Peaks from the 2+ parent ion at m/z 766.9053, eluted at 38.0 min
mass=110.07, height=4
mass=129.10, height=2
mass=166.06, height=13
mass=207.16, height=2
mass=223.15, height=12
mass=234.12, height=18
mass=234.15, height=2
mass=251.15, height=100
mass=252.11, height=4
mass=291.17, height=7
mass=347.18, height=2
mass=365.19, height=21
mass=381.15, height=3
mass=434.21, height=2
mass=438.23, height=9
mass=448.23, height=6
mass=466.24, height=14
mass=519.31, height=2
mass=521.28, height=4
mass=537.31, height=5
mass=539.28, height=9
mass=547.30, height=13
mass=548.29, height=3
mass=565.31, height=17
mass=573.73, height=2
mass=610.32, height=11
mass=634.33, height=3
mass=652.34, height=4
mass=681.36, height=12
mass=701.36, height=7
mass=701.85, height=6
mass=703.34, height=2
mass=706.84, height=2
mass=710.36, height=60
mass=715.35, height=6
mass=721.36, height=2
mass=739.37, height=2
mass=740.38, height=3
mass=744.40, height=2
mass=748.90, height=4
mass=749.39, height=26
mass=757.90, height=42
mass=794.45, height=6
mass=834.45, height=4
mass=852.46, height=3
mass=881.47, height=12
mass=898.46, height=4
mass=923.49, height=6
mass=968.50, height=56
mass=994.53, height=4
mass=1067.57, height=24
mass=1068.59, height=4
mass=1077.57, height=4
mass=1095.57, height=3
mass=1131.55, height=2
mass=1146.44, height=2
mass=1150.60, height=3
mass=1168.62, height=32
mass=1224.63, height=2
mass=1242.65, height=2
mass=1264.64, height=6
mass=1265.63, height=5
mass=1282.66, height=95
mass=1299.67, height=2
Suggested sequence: LHNTVSSLAATFGSK (99%)
Chemical formula: C67H109N19O22
Mass error: -2.2 ppm
Intensity explained: 86%
Marked peaks: 234.15: y(2) +SK | 291.17: y(3) +G | 438.23: y(4) +F | 539.28: y(5) +T | 610.32: y(6) +A | 681.36: y(7) +A | 794.45: y(8) +L | 881.47: y(9) +S | 968.50: y(10) +S | 1067.57: y(11) +V | 1168.62: y(12) +T | 1282.66: y(13) +N | 710.36: y(14)^2 +H | 251.15: b(2) +LH | 365.19: b(3) +N | 466.24: b(4) +T | 565.31: b(5) +V | 652.34: b(6) +S | 739.37: b(7) +S | 852.46: b(8) +L | 923.49: b(9) +A | 994.53: b(10) +A | 548.29: b(11)^2 +T | 1242.65: b(12) +F | 1299.67: b(13) +G | 129.10: y(1)-18 | 1150.60: y(12)-18 | 1264.64: y(13)-18 | 1265.63: y(13)-17 | 701.36: y(14)-18^2 | 701.85: y(14)-17^2 | 347.18: b(3)-18 | 448.23: b(4)-18 | 547.30: b(5)-18 | 634.33: b(6)-18 | 721.36: b(7)-18 | 834.45: b(8)-18 | 1077.57: b(11)-18 | 1224.63: b(12)-18 | 223.15: a(2) | 537.31: a(5) | 757.90: precursor-18^2 | 252.11: int(HN) | 110.07: H immonium

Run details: The sample: run type: standard. The fragments were produced by HCD. No biological sample was used; the peptides were synthesised.